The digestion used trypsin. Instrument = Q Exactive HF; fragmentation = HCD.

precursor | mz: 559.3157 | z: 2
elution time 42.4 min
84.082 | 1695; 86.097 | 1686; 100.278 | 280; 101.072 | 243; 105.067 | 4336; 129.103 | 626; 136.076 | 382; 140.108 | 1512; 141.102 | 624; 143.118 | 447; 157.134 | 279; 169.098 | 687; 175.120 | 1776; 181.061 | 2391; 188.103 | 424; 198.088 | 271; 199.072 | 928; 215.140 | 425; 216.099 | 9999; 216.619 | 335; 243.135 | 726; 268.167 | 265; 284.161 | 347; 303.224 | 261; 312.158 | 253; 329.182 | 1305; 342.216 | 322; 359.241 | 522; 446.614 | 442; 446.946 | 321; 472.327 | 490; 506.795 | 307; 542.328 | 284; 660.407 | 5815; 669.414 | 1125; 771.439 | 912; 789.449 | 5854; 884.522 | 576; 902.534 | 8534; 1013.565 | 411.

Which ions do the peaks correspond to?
{"216.10": "b2", "902.53": "y7", "789.45": "y6", "660.41": "y5", "175.12": "y1", "86.10": "imm L/I", "329.18": "b3", "199.07": "b2-NH3", "771.44": "y6-H2O", "243.14": "int. LE", "884.52": "y7-H2O", "359.24": "y2", "472.33": "y3", "215.14": "int. LE-CO", "188.10": "a2", "1013.57": "y8-NH3", "342.22": "y2-NH3", "506.80": "y8-H2O++", "542.33": "y4-NH3", "198.09": "b2-H2O", "312.16": "b3-NH3", "101.07": "imm Q"}

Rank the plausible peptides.
#1 SQLETSLK[Propionyl]R (90%)

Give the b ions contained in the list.
b2 and b3.

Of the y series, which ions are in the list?
y1, y2, y3, y5, y6 and y7.